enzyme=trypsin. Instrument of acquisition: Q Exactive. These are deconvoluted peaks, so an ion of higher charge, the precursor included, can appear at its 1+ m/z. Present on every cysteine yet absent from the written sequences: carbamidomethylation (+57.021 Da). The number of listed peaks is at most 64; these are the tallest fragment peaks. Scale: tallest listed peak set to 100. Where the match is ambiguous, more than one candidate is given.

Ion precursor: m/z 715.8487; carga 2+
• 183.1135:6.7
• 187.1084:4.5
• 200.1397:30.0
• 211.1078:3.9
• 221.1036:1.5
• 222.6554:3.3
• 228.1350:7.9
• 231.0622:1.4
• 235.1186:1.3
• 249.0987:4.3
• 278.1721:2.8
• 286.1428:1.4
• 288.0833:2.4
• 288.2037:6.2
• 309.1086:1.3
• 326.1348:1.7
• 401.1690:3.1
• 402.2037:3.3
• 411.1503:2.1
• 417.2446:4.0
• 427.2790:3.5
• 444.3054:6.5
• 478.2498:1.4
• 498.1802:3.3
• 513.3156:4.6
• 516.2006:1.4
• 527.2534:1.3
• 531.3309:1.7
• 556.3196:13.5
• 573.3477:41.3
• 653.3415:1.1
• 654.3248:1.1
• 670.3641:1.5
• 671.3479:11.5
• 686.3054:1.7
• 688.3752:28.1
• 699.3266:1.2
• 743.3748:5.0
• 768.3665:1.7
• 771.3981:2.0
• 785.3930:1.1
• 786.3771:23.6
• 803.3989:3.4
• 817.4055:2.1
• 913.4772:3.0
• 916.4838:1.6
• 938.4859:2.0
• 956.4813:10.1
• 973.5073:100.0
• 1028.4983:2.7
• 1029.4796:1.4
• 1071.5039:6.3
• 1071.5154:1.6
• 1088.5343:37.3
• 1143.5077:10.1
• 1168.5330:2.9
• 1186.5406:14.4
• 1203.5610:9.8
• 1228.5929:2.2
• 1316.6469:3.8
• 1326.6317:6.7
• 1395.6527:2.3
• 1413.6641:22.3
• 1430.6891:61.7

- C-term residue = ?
  The residue is arginine (R).

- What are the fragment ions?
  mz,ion
288.2037,y2
444.3054,y3
573.3477,y4
688.3752,y5
803.3989,y6
402.2037,y6 2+
916.4838,y7
973.5073,y8
1088.5343,y9
1203.5610,y10
1316.6469,y11
228.1350,b2
427.2790,y3-NH3
556.3196,y4-NH3
670.3641,y5-H2O
671.3479,y5-NH3
785.3930,y6-H2O
786.3771,y6-NH3
956.4813,y8-NH3
478.2498,y8-H2O 2+
1071.5039,y9-NH3
1186.5406,y10-NH3
211.1078,b2-NH3
326.1348,b3-NH3
498.1802,b5-NH3
200.1397,a2
1430.6891,precursor
231.0622,internal DD
286.1428,internal DGI
288.0833,internal DDG
401.1690,internal LDDG

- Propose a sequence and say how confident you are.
  NLDDGIDDERLR - firm, 99%

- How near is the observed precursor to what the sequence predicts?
  theoretical_mz=715.8471; error=+2.2 ppm.

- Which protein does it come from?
  Polyadenylate-binding protein 1 (PABPC1, P11940), residues 300 to 311 (other genes whose proteins hold it: 1).

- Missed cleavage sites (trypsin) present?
  The chain stayed uncut after R10, which makes 1.

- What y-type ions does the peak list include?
  y2, y3, y4, y5, y6, y7, y8, y9, y10 and y11.